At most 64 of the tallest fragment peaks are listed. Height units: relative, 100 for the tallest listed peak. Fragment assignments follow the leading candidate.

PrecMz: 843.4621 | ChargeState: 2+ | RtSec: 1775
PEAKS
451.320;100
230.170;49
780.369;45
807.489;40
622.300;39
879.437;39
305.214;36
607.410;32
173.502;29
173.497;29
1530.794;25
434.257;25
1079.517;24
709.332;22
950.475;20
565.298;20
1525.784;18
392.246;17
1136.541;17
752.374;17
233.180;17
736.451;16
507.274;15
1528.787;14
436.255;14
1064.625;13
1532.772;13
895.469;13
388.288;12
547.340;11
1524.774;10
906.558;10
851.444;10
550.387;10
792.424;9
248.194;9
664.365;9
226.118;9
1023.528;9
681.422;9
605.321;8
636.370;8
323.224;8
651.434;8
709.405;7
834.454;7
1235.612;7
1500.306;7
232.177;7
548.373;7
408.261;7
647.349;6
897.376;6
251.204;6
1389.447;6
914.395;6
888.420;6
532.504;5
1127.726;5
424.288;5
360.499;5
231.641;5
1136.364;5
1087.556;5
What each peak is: whole tag 305.214 | b1 392.246 | y1 451.320 | b2 507.274 | y2 550.387 | y3 607.410 | b3 622.300 | b4 709.332 | y4 736.451 | a5 752.374 | b5 780.369 | y5 807.489 | precursor-H2O++ 834.454 | a6 851.444 | b6 879.437 | y6 906.558 | b7 950.475 | y8 1064.625 | b8 1079.517 | b9 1136.541 | b10 1235.612
Assignment: [+304.2071]-SDDSAVAEGVK[+304.2071] (prob. 0.99)
PTMs: a TMTpro tag on the N-terminus and a TMTpro tag on K11 | Formula: C59[13C]14H122N14[15N]4O26 | Calculated mass: 1684.9129 Da | Matched intensity: 52% | Backbone bonds with an ion: 10 of 10 | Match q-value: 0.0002
Looks chimeric with: [+304.2071]-MEVQGEEEK[+304.2071]/2 at m/z 843.95, with b2 565.298 | b3 664.365 | y3 709.405 | b4 792.424 | y5 895.469 | y6 1023.528

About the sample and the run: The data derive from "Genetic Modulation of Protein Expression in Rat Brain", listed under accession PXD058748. organism=Rattus norvegicus. Conditions of this sample: material: whole brain. Peptides were generated by digestion with trypsin. The fragmentation method was HCD, and the measurements were made on Orbitrap Fusion.